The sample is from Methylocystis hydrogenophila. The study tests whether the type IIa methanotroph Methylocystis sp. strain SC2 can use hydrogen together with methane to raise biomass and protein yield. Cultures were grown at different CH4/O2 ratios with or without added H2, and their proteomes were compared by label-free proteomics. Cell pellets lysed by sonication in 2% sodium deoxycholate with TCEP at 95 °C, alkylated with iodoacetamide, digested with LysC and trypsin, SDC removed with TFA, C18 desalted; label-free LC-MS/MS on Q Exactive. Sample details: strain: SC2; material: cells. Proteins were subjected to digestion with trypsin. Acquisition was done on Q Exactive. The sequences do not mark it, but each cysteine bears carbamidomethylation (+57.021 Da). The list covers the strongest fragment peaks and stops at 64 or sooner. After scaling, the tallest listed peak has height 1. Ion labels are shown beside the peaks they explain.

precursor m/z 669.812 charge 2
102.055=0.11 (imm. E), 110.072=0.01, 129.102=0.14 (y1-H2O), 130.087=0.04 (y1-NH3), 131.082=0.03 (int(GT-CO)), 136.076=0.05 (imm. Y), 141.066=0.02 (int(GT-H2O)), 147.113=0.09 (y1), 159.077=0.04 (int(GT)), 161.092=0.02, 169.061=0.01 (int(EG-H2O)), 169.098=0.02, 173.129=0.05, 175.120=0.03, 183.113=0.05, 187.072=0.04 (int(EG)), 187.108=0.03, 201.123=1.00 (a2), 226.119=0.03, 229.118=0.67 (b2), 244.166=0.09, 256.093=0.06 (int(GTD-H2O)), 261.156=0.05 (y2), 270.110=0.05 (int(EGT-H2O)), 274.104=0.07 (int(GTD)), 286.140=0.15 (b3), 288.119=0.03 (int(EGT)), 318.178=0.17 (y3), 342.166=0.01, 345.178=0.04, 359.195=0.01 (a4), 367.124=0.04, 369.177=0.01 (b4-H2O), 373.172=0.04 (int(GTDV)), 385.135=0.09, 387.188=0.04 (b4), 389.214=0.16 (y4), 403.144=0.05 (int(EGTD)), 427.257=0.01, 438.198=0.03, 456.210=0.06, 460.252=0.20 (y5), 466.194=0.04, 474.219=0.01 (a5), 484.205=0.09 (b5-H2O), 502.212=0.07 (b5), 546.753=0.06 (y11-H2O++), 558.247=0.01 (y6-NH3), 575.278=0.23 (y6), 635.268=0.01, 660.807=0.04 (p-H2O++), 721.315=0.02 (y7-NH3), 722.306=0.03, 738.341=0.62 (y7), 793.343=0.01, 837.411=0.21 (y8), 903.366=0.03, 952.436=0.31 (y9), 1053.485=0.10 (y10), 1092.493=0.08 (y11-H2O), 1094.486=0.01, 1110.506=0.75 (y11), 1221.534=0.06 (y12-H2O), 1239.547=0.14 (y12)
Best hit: VEGTDVYDAAGNK (confidence 99%)
Formula: C56H87N15O23
Calculated monoisotopic mass: 1337.6099 Da
Explained intensity: 89%
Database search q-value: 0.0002